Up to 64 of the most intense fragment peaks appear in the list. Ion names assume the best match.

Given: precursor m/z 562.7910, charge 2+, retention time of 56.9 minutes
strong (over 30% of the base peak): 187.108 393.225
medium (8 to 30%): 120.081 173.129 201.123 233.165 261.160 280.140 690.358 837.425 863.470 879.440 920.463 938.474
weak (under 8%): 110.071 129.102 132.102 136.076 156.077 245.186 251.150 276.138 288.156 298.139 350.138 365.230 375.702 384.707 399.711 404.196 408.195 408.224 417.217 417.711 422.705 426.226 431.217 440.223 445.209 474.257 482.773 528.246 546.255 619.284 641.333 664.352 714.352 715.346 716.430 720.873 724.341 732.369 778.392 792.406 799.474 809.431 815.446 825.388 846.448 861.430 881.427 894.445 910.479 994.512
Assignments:
187.108: y2 +PA
288.156: y3 +T
280.140: b3 +AAH
393.225: b4 +L
690.358: b7 +PAE
837.425: b8 +F
938.474: b9 +T
417.217: y4-H2O
546.255: y5-H2O
714.352: y7-H2O
920.463: b9-H2O
365.230: a4
809.431: a8
910.479: a9
251.150: int. HL
298.139: int. PAE
445.209: int. PAEF
110.071: imm. H
120.081: imm. F
Best hit: AAHLPAEFTPA
ID confidence: almost certain, 99%
Mods: none | Formula: C52H77N13O15 | Calculated mass: 1123.5662 Da | Precursor mass error: +1.1 ppm | Explained intensity: 56% | Bond coverage: 5 of 10 | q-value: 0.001 | Protein match: Hemoglobin subunit alpha (HBA1, P69905) | Position in protein: 111-121
Likely interfering peptide: FLM(ox)KQQSLL [z=2] - y1 132.102, y2 245.186, b2 261.160, b3 408.195, b5 664.352, y6 716.430, b6 792.406, y7 863.470, b7 879.440

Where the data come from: Derived from Homo sapiens. Undigested sample; no protease applied. Spectra were acquired by HCD fragmentation; the instrument was Orbitrap Fusion Lumos.